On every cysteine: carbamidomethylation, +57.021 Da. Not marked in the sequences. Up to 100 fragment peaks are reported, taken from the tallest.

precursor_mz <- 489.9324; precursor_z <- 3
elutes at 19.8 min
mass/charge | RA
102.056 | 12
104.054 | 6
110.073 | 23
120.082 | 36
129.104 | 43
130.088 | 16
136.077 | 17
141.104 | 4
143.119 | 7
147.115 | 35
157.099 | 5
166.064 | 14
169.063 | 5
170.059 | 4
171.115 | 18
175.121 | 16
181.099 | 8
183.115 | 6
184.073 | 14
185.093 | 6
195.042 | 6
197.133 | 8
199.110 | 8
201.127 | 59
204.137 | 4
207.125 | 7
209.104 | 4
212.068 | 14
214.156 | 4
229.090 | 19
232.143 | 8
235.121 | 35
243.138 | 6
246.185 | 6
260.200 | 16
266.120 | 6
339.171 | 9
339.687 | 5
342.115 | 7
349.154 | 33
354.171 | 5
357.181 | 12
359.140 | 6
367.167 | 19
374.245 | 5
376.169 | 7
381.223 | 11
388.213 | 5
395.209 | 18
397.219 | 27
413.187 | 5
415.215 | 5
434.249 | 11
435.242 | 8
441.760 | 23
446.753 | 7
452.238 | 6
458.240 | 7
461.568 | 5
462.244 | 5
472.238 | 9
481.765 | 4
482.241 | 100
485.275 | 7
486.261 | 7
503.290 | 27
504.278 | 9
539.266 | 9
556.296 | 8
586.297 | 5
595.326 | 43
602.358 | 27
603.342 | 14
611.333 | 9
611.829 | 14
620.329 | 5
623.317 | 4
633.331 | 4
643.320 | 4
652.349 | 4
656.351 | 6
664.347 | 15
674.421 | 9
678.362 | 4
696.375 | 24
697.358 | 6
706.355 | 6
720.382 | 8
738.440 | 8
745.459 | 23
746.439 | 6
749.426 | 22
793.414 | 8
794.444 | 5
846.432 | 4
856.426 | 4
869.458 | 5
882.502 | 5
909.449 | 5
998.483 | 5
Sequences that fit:
  DLQLEMTQKPHK (30%)
  something unlisted (70%)
Precursor neutral mass: 1466.775 Da
Peak annotations:
102.056,imm. E
104.054,imm. M
110.073,imm. H
129.104,y1-H2O
130.088,y1-NH3
147.115,y1
201.127,a2
339.171,b3-H2O
357.181,b3
381.223,y3
435.242,y7^2
556.296,y9^2
611.333,y10-H2O^2
611.829,y10-NH3^2
620.329,y10^2
738.440,y6
869.458,y7

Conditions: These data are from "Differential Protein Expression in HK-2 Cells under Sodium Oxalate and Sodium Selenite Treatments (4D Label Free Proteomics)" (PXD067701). Species of origin: Homo sapiens. Experimental condition: strain: HK-2; material: cells; treatment: sodium oxalate. Peptides were generated by digestion with trypsin. The fragmentation method was HCD, and the measurements were made on Q Exactive.